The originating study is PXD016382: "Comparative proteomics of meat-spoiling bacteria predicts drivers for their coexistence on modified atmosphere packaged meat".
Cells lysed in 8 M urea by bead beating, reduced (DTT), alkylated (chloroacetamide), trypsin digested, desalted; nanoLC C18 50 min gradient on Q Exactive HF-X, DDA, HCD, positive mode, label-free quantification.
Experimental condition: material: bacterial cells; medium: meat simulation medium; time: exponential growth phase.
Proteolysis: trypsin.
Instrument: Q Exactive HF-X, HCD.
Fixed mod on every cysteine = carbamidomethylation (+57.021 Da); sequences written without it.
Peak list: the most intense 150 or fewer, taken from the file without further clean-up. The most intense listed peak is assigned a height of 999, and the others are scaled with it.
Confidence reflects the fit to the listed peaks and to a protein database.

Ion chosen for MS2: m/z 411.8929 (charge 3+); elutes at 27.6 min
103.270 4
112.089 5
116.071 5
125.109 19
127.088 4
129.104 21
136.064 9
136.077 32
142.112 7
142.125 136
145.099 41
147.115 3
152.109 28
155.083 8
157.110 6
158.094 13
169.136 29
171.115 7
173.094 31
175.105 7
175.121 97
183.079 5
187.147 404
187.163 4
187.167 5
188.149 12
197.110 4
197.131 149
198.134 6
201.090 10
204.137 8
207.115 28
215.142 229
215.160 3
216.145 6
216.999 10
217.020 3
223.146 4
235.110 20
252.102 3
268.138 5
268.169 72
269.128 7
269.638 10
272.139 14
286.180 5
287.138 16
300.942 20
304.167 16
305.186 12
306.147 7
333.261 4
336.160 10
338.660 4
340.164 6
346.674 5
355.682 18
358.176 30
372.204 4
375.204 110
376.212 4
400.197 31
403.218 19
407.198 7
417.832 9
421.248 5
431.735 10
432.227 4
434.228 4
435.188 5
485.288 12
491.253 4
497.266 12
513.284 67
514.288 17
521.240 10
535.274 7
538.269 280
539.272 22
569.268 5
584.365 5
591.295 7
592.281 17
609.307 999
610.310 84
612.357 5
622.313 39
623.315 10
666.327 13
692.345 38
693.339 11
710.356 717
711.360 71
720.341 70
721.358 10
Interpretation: RN[Deamidated]GALVSTETGK - toss-up
Ions assigned: 147.115: y1+, 204.137: y2+, 305.186: y3+, 434.228: y4+, 535.274: y5+, 622.313: y6+, 272.139: b2+, 400.197: b4+, 513.284: b5+, 612.357: b6+, 129.104: y1-H2O+, 372.204: a4+, 485.288: a5+, 112.089: immonium R-NH3, 514.288: b5+ 13C, 623.315: y6+ 13C